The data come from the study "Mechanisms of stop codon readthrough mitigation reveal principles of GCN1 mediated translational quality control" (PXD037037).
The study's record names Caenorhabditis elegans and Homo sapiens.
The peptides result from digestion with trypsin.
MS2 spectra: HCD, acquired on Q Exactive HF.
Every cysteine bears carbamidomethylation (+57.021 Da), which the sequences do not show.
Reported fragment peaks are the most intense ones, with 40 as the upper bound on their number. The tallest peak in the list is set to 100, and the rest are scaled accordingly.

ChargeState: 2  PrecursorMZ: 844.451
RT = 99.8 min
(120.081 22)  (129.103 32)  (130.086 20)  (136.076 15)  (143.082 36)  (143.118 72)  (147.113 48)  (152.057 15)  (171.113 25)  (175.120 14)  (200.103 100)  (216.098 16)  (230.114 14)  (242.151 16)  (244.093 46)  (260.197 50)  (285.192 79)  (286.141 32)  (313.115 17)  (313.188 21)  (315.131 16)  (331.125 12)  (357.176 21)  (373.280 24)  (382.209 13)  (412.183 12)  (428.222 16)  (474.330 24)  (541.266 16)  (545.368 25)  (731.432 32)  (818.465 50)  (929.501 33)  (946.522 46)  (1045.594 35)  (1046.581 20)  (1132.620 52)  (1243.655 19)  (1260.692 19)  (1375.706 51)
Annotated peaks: y(1) +K (147.113), y(2) +L (260.197), y(3) +I (373.280), y(4) +T (474.330), y(5) +A (545.368), y(7) +GE (731.432), y(8) +S (818.465), y(9) +Q (946.522), y(10) +V (1045.594), y(11) +S (1132.620), y(12) +Q (1260.692), y(13) +D (1375.706), b(2) +AA (143.082), b(3) +G (200.103), b(4) +I (313.188), y(1)-H2O (129.103), y(1)-NH3 (130.086), y(9)-NH3 (929.501), y(12)-NH3 (1243.655), a(4) (285.192), internal GI-CO (143.118), internal GI (171.113), internal QS (216.098), internal AGI (242.151), internal DQ (244.093), internal GID (286.141), internal DQS-H2O (313.115), internal DQS (331.125), internal IDQ (357.176)
Match: AAGIDQSVQSGEATILK (0.99)
Elemental formula: C71H122N20O27 | Calculated monoisotopic mass: 1686.8788 Da | Explained intensity: 86% | Bond coverage: 14 of 16 | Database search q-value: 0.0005 | Protein match: WSN domain-containing protein (moa-1, C3JXD8) | Position in protein: 344-360 | Residues the ladder does not order: G11-E12